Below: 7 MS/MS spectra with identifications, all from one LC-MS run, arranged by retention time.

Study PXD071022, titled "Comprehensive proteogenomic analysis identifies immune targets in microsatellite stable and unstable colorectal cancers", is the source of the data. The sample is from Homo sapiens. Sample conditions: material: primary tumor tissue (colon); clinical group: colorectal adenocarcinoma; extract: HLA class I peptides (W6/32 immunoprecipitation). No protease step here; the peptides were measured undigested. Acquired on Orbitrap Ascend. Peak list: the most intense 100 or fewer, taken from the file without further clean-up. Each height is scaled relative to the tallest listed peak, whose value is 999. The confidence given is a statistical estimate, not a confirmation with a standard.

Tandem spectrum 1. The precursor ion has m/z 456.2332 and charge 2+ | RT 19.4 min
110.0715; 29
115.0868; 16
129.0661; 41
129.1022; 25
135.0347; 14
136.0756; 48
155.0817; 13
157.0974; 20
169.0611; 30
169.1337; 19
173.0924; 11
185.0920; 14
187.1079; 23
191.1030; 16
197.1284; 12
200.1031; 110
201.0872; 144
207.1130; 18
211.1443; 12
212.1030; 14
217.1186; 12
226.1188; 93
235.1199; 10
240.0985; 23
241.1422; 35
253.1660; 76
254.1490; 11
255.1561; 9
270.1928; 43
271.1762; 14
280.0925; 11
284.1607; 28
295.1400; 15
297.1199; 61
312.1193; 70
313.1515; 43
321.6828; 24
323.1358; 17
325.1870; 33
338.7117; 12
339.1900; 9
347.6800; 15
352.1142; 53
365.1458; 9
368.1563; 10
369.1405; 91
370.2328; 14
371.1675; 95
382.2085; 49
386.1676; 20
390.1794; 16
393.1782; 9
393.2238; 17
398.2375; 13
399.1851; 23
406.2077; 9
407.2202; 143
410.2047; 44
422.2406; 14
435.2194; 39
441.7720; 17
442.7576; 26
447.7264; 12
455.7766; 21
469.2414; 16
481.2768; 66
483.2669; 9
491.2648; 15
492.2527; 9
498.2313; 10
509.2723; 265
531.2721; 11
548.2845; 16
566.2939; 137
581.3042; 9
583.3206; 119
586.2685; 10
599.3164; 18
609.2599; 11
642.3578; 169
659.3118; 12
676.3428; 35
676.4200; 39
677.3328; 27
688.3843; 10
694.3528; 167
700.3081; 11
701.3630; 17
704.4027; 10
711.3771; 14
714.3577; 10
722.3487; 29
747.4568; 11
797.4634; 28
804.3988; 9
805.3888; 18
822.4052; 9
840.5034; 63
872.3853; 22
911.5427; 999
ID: SPQPVGQQA
Posterior probability: 0.99
Runners-up: none close
Calculated monoisotopic mass: 910.4508 Da; Precursor mass error: +1.1 ppm
Marked peaks:
509.2723 b5
694.3528 b7
201.0872 y2-NH3
566.2939 b6
200.1031 y2-H2O
481.2768 a5
382.2085 a4
410.2047 b4
313.1515 b3
676.3428 b7-H2O
325.1870 internal QPV
677.3328 b7-NH3
157.0974 a2
386.1676 y4-NH3
599.3164 y6
805.3888 b8-NH3
548.2845 b6-H2O
295.1400 b3-H2O
491.2648 b5-H2O
185.0920 b2
422.2406 internal PQPV
254.1490 internal PVG
822.4052 b8
804.3988 b8-H2O
393.1782 b4-NH3

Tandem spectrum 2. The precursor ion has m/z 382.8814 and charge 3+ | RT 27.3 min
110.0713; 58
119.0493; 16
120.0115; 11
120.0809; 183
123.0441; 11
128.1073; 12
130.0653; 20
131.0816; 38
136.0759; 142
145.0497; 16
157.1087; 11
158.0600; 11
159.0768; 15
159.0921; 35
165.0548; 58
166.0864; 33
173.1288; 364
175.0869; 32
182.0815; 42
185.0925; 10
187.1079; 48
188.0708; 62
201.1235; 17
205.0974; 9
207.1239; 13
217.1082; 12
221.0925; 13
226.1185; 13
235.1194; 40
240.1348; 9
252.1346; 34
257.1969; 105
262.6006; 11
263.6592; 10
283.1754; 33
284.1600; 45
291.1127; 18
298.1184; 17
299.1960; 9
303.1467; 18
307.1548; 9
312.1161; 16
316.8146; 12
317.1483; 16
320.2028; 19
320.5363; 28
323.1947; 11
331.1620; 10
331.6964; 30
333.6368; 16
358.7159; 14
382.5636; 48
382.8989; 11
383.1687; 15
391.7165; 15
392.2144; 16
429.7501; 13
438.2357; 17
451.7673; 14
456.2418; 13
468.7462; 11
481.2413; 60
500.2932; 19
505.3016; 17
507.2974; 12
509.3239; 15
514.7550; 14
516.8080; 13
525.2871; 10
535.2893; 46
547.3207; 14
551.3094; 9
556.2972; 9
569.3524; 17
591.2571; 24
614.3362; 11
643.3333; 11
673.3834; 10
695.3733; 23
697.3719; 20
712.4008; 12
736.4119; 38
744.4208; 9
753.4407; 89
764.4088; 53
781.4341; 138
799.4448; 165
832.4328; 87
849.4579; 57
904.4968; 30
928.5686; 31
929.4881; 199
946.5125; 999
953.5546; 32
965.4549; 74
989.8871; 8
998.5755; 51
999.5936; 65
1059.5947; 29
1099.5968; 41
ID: SLPHRRPHF
Posterior probability: 0.99
Runners-up: none close
Calculated monoisotopic mass: 1145.6206 Da; Precursor mass error: +1.5 ppm
Marked peaks:
946.5125 y7
173.1288 a2
929.4881 y7-NH3
120.0809 imm F
781.4341 internal PHRRPH
832.4328 y6-NH3
110.0713 imm H
849.4579 y6
235.1194 internal PH
166.0864 y1
1059.5947 y8
695.3733 y5-NH3
303.1467 y2
201.1235 b2
547.3207 internal PHRR
207.1239 internal PH-CO
712.4008 y5
556.2972 y4

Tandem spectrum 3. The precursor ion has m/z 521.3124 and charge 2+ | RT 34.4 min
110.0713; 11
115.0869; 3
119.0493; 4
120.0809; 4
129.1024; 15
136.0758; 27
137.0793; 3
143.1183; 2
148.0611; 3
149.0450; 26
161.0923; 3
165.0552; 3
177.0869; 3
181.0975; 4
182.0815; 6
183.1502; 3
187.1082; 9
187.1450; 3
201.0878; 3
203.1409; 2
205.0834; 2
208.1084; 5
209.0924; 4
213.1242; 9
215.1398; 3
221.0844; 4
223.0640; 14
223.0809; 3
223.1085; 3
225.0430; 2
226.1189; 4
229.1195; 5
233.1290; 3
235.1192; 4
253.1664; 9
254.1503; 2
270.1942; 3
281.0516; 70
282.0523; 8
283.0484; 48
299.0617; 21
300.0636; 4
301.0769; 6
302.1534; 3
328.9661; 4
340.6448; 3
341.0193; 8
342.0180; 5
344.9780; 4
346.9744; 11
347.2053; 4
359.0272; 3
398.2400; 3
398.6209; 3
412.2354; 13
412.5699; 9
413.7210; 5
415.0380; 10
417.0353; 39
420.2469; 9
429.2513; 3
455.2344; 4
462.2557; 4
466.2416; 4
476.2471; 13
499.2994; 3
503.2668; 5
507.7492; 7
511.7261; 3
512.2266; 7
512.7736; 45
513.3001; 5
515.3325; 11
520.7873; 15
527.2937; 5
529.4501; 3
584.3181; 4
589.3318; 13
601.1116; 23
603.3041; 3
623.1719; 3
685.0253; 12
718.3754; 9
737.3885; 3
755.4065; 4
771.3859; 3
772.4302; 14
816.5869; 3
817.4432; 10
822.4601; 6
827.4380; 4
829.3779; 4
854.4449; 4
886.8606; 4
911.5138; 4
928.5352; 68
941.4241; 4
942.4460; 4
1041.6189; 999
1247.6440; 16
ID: LRQEGVRAL
Posterior probability: 0.90
Runners-up: none close
Calculated monoisotopic mass: 1040.6091 Da; Precursor mass error: +1.1 ppm
Marked peaks:
1041.6189 precursor
928.5352 y8
772.4302 y7
515.3325 y5
420.2469 b7++
253.1664 b2-NH3
822.4601 b7-NH3
527.2937 b4
755.4065 y7-NH3
584.3181 b5
911.5138 y8-NH3
499.2994 a4
270.1942 b2
203.1409 y2

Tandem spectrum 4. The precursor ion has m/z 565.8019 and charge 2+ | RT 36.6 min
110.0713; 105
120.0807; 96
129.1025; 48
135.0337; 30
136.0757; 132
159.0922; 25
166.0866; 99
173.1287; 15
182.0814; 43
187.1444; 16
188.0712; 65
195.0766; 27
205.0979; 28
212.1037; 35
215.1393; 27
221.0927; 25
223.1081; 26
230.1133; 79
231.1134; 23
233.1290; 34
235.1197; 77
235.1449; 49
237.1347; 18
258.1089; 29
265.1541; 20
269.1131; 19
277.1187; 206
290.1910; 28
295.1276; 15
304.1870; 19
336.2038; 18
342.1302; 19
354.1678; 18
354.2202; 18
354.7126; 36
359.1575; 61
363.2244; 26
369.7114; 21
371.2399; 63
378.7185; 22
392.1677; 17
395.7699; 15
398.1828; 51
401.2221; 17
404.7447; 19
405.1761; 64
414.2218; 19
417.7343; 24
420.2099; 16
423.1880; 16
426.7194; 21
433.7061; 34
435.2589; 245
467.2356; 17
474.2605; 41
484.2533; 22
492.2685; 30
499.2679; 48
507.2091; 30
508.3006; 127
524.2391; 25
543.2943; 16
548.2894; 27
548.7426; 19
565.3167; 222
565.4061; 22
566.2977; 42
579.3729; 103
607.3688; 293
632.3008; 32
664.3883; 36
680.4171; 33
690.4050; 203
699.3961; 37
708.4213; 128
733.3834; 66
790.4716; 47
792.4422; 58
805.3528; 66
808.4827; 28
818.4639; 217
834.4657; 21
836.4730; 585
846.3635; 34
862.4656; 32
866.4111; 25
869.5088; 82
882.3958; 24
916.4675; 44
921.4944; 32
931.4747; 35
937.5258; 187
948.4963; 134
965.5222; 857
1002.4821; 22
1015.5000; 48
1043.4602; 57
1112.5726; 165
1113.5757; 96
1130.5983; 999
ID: LTRHVTQEF
Posterior probability: 0.99
Runners-up: none close
Calculated monoisotopic mass: 1129.5880 Da; Precursor mass error: +1.1 ppm
Marked peaks:
1130.5983 precursor
965.5222 b8
836.4730 b7
607.3688 b5
818.4639 b7-H2O
277.1187 y2-H2O
690.4050 b6-H2O
937.5258 a8
948.4963 b8-NH3
708.4213 b6
508.3006 b4
110.0713 imm H
579.3729 a5
166.0866 y1
120.0807 imm F
230.1133 internal TQ
405.1761 y3-H2O
371.2399 b3
359.1575 internal TQE
916.4675 y7
474.2605 b8-H2O++
354.7126 b6++
212.1037 internal TQ-H2O
680.4171 a6
507.2091 y4-NH3
258.1089 internal QE
808.4827 a7
215.1393 b2
524.2391 y4
304.1870 b5++
354.2202 b3-NH3
237.1347 internal HV
187.1444 a2
423.1880 y3
295.1276 y2
Probable co-eluting peptide: PYHPHPHVF (2+, m/z 565.78): y2 265.1541, b3 398.1828, y4 499.2679, y6 733.3834, b7 866.4111

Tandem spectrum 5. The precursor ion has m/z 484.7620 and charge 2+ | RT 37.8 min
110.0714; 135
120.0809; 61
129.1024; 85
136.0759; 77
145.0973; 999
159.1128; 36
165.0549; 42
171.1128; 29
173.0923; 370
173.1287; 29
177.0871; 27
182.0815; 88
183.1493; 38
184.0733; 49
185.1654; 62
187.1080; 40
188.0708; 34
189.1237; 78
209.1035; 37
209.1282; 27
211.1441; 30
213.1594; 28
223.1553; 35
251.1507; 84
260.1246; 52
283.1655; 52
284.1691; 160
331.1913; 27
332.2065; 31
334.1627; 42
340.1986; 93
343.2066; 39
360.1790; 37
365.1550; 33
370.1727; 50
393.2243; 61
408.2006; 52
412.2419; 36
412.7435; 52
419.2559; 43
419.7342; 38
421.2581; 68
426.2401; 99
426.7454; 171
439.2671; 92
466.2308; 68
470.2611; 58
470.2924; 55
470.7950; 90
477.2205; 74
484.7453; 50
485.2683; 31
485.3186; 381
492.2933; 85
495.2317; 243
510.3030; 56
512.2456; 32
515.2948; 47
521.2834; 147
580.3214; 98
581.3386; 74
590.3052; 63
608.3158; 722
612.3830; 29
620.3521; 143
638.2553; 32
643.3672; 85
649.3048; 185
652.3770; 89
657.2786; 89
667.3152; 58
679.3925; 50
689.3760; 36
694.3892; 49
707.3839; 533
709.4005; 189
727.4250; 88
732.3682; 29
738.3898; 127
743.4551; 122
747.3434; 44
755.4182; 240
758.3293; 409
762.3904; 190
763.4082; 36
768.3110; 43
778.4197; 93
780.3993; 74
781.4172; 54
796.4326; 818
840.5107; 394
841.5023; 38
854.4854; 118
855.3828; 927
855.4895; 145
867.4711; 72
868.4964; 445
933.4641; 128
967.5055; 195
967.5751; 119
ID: TASGAAAHLVA
Posterior probability: 0.99
Runners-up: none close
Calculated monoisotopic mass: 967.5087 Da; Precursor mass error: +0.8 ppm
Marked peaks:
145.0973 a2
796.4326 y9
173.0923 b2
762.3904 b9-H2O
709.4005 y8
649.3048 b8-H2O
110.0714 imm H
778.4197 y9-H2O
439.2671 y4
652.3770 y7
189.1237 y2
780.3993 b9
581.3386 y6
867.4711 y10
421.2581 y4-H2O
393.2243 internal AAHL
667.3152 b8
510.3030 y5
260.1246 b3
370.1727 b5-H2O
334.1627 b8++
512.2456 b7-H2O
171.1128 y2-H2O

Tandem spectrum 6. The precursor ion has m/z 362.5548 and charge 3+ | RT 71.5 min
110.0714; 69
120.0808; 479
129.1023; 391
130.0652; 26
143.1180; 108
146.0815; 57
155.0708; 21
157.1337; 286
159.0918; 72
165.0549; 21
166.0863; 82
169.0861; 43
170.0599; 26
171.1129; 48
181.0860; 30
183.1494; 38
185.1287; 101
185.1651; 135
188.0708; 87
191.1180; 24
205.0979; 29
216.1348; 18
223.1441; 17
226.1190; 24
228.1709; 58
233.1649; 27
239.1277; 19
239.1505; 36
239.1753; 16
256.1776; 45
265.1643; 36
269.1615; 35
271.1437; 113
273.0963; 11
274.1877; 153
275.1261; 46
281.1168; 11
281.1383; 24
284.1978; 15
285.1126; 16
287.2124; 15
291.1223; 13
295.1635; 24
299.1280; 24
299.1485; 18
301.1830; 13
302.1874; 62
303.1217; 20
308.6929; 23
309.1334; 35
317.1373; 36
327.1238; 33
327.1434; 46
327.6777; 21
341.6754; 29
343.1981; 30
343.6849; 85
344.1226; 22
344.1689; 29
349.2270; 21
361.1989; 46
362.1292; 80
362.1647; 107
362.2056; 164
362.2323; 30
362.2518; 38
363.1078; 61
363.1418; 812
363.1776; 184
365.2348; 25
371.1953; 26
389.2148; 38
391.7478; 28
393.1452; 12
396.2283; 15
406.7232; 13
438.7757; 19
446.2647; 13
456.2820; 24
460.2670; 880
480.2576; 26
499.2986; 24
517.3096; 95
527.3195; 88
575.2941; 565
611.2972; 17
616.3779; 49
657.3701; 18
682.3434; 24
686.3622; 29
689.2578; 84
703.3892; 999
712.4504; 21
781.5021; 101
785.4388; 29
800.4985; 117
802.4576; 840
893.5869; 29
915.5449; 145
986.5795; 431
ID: VALVKDVRW
Posterior probability: 0.99
Runners-up: none close
Calculated monoisotopic mass: 1084.6393 Da; Precursor mass error: +3.0 ppm
Marked peaks:
703.3892 y5
460.2670 y3
802.4576 y6
575.2941 y4
986.5795 y8
157.1337 internal AL-CO
915.5449 y7
143.1180 a2
185.1287 internal AL
343.6849 y5-NH3++
159.0918 imm W
228.1709 internal VK
171.1129 b2
256.1776 internal VR
343.1981 internal VKD
785.4388 y6-NH3
686.3622 y5-NH3
205.0979 y1
344.1689 y2-NH3
499.2986 internal KDVR
456.2820 internal LVKD
284.1978 b3

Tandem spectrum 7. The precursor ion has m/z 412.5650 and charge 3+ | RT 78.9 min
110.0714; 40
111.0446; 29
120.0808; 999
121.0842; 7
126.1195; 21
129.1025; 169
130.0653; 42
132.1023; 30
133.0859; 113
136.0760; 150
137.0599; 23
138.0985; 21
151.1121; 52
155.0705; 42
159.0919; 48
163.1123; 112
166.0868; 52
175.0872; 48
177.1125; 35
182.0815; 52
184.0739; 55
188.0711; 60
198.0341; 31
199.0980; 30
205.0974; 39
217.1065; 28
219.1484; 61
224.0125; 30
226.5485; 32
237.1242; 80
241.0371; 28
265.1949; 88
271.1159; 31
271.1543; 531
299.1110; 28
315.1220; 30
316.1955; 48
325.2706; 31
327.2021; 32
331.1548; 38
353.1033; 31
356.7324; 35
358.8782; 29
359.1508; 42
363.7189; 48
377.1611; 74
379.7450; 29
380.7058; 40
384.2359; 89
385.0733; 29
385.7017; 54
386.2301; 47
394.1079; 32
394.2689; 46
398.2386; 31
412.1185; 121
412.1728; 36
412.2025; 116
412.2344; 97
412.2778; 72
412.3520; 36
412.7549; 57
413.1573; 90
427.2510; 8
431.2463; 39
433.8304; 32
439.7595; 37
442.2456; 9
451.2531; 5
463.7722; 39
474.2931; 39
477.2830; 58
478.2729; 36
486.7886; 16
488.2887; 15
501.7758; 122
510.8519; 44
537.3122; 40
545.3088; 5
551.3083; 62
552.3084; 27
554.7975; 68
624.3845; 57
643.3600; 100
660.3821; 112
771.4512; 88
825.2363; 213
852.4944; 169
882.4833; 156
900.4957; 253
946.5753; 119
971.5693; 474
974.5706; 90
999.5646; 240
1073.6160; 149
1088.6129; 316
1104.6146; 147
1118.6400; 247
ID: FPRELKEVFA
Posterior probability: 0.95
Runners-up: none close
Calculated monoisotopic mass: 1234.6710 Da; Precursor mass error: +1.7 ppm
Marked peaks:
120.0808 imm F
971.5693 a8
1088.6129 y9
900.4957 b7
999.5646 b8
882.4833 b7-H2O
643.3600 b5
771.4512 b6
237.1242 y2
624.3845 internal PRELK
386.2301 b6++
121.0842 imm F iso1